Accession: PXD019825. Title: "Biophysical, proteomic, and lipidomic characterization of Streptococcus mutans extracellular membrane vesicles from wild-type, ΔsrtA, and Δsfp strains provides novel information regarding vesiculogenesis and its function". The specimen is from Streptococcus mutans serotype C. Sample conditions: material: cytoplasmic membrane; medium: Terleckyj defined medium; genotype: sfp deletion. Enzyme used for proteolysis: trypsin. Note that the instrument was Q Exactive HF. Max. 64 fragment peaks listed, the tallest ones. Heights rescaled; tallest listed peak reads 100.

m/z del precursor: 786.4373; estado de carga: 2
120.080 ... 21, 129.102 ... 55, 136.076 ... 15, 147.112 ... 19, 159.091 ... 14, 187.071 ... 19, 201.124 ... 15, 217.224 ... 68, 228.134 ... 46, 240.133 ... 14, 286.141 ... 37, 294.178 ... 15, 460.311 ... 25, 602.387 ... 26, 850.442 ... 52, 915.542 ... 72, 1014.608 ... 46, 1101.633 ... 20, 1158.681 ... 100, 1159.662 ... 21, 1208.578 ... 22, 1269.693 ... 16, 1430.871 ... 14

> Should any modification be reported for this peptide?
No modification to report.

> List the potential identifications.
ADVQGSVEALAASLLK (confidence 0.99)

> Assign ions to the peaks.
147.112 is y1 +K | 460.311 is y4 +SLL | 602.387 is y6 +AA | 915.542 is y9 +EAL | 1014.608 is y10 +V | 1101.633 is y11 +S | 1158.681 is y12 +G | 187.071 is b2 +AD | 286.141 is b3 +V | 129.102 is y1-H2O | 1269.693 is y13-NH3 | 201.124 is SL internal | 228.134 is VQ internal

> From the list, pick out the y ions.
y1, y4, y6, y9, y10, y11 and y12.

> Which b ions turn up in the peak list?
b2 and b3.